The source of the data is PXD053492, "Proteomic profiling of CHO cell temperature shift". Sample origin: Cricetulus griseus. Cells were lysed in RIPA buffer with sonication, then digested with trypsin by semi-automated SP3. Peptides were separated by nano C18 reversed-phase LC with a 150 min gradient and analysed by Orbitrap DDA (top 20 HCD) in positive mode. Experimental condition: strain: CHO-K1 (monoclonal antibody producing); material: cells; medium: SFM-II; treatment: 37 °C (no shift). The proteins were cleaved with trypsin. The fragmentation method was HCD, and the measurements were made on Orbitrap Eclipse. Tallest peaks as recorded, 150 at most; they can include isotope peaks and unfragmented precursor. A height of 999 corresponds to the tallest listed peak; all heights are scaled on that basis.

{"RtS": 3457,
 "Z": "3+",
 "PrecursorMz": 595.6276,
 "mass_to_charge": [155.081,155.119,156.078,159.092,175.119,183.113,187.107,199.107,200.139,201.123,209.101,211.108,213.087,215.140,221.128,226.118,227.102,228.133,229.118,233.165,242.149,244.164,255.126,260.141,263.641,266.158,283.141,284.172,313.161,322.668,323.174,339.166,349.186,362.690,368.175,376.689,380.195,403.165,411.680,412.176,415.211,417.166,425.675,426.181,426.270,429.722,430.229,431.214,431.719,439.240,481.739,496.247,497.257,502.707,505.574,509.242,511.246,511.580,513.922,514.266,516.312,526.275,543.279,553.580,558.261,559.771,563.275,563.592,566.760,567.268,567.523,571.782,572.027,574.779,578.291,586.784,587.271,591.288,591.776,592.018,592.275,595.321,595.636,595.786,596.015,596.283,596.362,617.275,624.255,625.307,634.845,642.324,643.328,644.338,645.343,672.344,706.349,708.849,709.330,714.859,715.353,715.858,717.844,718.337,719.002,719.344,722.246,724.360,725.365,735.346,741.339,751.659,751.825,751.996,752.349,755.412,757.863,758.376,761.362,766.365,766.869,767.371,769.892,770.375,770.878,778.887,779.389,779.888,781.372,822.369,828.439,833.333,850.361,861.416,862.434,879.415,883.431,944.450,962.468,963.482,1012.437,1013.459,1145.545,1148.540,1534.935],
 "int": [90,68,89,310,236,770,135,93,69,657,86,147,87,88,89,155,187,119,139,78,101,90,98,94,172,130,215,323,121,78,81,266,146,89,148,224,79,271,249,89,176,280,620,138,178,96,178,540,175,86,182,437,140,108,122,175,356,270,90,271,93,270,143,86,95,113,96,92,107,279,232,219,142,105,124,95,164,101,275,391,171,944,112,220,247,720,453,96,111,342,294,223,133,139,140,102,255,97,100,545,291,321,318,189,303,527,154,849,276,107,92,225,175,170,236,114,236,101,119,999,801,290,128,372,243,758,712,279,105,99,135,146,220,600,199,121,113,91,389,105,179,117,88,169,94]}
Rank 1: EVQC[+57.0215]LRDELQVMHK - high
PTMs: carbamidomethylation on C4 | Chemical formula: C74H125N23O24S2 | Mass error: -5.6 ppm | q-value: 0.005 | Precursor neutral mass: 1783.861 Da | Stretches of unproven order: E1-V2, R6-E8, L9-V11, H13-K14
Peak labels:
201.123: a2
211.108: b2-H2O
229.118: b2
266.158: y2-H2O
284.172: y2
313.161: y5-NH3^2+
339.166: b3-H2O
368.175: int. VMH
415.211: y3
497.257: y4-NH3
514.266: int. LRDE
563.275: b9-H2O^2+
578.291: y9^2+
625.307: y5-NH3
634.845: y10^2+
706.349: y11-NH3^2+
714.859: y11^2+
755.412: y6
769.892: y12-H2O^2+
770.375: y12-NH3^2+
770.878: y12-NH3^2+ 13C
778.887: y12^2+
779.389: y12^2+ 13C
779.888: y12^2+ 13C2
1012.437: b8-H2O